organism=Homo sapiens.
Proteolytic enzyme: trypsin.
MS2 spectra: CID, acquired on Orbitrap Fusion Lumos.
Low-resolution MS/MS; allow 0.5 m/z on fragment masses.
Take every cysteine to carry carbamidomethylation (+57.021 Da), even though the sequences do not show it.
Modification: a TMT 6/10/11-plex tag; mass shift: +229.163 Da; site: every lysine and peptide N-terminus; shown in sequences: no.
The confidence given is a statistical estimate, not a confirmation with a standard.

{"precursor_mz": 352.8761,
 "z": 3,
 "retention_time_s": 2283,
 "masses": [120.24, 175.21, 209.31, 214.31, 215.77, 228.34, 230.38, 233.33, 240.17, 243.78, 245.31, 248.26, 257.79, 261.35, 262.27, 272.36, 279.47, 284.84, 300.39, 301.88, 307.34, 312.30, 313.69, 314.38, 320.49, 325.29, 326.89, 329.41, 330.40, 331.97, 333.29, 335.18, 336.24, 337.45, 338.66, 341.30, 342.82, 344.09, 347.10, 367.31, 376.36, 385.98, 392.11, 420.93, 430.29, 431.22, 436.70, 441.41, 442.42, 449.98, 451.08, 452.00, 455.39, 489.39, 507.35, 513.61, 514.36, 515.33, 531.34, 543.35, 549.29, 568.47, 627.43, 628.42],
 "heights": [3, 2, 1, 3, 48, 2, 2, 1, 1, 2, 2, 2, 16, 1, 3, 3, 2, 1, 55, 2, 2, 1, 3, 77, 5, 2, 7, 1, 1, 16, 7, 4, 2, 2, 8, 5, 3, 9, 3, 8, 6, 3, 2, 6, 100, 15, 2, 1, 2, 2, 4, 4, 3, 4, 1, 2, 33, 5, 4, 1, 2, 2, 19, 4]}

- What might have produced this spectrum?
  1. HFLPASR | 99%

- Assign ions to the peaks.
  y4+ 430.29, b3++ 314.38, y4++ 215.77, b2+ 514.36, b3+ 627.43, b2++ 257.79, y4+ iso1 431.22, b1+ 367.31, y3+ 333.29, b2+ iso1 515.33, b3+ iso1 628.42, y5++ 272.36, F immonium 120.24, y2+ 262.27

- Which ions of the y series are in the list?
  y2, y3, y4 and y5.

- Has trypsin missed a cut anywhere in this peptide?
  There are none.

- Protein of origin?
  Kinesin-like protein KIF22 (KIF22, Q14807), residues 224 to 230.

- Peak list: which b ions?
  b1, b2 and b3.